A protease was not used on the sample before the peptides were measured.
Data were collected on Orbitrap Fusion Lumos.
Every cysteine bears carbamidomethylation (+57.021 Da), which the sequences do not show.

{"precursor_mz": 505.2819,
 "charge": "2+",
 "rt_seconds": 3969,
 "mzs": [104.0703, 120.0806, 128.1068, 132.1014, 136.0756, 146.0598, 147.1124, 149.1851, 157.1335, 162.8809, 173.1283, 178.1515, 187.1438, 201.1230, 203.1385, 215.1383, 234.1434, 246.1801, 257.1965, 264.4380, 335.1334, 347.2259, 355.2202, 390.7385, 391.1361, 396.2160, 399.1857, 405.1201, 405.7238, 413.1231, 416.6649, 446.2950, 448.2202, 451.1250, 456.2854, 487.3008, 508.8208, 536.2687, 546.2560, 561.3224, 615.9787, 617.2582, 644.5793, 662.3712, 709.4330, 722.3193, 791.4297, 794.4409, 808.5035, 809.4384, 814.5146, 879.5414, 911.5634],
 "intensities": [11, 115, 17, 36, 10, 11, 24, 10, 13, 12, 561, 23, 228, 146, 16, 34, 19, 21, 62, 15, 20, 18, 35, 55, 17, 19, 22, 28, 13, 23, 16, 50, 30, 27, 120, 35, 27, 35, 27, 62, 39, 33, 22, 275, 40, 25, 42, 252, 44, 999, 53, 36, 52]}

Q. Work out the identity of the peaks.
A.
120.0806 → imm F
147.1124 → y(1)
173.1283 → a(2)
201.1230 → b(2)
215.1383 → y(4)-NH3^2+
246.1801 → y(2)
396.2160 → y(7)-H2O^2+
446.2950 → y(4)
546.2560 → b(5)-H2O
561.3224 → y(5)
662.3712 → y(6)
791.4297 → y(7)-H2O
809.4384 → y(7)

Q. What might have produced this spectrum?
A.
- SLFTDSLVK (high, 99%)